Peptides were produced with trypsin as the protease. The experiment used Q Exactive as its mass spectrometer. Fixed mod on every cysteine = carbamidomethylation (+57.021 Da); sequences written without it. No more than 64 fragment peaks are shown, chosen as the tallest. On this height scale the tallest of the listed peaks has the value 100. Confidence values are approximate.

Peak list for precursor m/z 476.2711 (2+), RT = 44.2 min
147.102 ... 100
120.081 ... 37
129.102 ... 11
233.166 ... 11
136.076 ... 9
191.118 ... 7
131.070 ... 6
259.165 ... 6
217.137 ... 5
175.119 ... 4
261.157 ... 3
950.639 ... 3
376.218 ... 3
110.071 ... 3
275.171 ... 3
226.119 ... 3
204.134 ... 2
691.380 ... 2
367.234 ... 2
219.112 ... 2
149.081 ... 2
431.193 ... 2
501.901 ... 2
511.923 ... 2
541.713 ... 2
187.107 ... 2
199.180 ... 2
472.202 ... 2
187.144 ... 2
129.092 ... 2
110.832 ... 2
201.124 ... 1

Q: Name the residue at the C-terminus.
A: K, that is, lysine.

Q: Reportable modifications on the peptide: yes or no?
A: No, nothing to report.

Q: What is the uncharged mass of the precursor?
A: 950.528 Da. Working: subtract the proton mass 1.00728 from the m/z, then multiply by 2.

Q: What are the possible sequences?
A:
* IFMLATAGK, probability 99%

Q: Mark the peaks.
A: 204.134: y2 | 275.171: y3 | 376.218: y4 | 691.380: y7 | 261.157: b2 | 129.102: y1-H2O | 187.107: y2-NH3 | 233.166: a2 | 120.081: imm(F)

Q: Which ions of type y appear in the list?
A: y2, y3, y4 and y7.

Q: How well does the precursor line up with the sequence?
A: Theoretical m/z 476.2702; mass error +1.8 ppm.

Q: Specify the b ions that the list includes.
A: b2.